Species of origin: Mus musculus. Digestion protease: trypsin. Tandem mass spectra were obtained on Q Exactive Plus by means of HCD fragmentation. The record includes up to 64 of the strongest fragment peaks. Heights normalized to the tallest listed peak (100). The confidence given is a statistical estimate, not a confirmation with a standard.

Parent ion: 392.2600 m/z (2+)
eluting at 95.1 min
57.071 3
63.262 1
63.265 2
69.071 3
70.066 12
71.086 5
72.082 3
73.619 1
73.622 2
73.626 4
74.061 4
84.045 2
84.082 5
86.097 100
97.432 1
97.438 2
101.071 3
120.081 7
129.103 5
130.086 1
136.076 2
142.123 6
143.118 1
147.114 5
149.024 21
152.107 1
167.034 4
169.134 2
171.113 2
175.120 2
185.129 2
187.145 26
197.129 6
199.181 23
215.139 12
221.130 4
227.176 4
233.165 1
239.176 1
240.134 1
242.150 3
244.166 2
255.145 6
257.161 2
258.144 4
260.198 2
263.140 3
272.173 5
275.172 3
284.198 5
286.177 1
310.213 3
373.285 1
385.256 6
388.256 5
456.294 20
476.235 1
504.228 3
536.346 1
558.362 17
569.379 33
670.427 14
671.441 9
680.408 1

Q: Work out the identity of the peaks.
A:
175.120 y1 +R
272.173 y2 +P
385.256 y3 +L
456.294 y4 +A
569.379 y5 +L
670.427 y6 +T
215.139 b2 +IT
255.145 y2-NH3
197.129 b2-H2O
310.213 b3-H2O
187.145 a2
185.129 internal LA
286.177 internal TLA
70.066 P immonium
74.061 T immonium
86.097 L/I immonium

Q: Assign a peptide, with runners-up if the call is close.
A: ITLALPR [very high]

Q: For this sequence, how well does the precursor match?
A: That is an error of +5.1 ppm, since the calculated m/z is 392.2580.

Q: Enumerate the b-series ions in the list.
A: b2.

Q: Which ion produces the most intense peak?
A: Peak at m/z 86.097, assigned L/I immonium: the immonium ion of leucine or isoleucine.